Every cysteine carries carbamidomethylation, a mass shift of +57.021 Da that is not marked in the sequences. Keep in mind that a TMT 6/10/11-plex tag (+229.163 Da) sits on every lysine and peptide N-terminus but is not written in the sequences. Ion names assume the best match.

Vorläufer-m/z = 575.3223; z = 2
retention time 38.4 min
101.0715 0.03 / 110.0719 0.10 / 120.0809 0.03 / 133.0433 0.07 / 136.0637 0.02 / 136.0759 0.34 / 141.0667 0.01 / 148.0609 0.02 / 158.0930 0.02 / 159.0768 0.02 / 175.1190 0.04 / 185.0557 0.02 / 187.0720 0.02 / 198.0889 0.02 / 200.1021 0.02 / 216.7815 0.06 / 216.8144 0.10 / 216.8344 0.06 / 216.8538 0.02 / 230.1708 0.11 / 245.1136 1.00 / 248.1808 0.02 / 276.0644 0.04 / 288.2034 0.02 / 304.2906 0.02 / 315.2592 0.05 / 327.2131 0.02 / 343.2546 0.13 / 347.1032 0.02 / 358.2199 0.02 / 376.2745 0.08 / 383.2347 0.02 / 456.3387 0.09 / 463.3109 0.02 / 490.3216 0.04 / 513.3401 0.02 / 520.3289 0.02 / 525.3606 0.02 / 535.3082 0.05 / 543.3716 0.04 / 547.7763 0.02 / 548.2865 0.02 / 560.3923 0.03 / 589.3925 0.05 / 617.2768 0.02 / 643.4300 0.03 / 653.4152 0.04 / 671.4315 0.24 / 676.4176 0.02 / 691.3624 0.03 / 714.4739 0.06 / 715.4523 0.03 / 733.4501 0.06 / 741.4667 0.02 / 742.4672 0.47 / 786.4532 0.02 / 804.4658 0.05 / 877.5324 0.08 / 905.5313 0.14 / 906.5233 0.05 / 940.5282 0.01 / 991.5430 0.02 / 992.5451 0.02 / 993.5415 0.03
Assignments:
101.0715 → immonium Q
136.0759 → immonium Y
148.0609 → y1+
200.1021 → QA internal
230.1708 → intact tag
245.1136 → y2+
315.2592 → a1+
343.2546 → b1+
456.3387 → b2+
525.3606 → b3-H2O+
543.3716 → b3+
653.4152 → b4-H2O+
671.4315 → b4+
714.4739 → a5+
742.4672 → b5+
877.5324 → a6+
905.5313 → b6+
Possible peptides:
1. IISQAYPE [secure]
Formula: C50[13C]4H85N10[15N]O16
Calculated mass: 1148.6280 Da
Mass error: +1.8 ppm
Intensity explained: 65%
Bonds covered: 7 of 7
Order not fixed by the main ion series: none

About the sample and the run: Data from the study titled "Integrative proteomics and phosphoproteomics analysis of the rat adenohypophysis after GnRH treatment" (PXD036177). The sample analysed here came from Rattus norvegicus. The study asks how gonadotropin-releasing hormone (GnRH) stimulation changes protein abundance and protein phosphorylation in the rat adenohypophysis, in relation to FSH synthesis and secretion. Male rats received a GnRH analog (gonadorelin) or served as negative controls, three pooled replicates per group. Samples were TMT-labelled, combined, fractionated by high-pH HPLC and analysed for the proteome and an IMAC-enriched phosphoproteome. Sample conditions: material: adenohypophysis; multiplexed conditions: negative control and GnRH (gonadorelin) treated. Protease: trypsin. The instrument was Q Exactive HF, and the fragmentation method was HCD.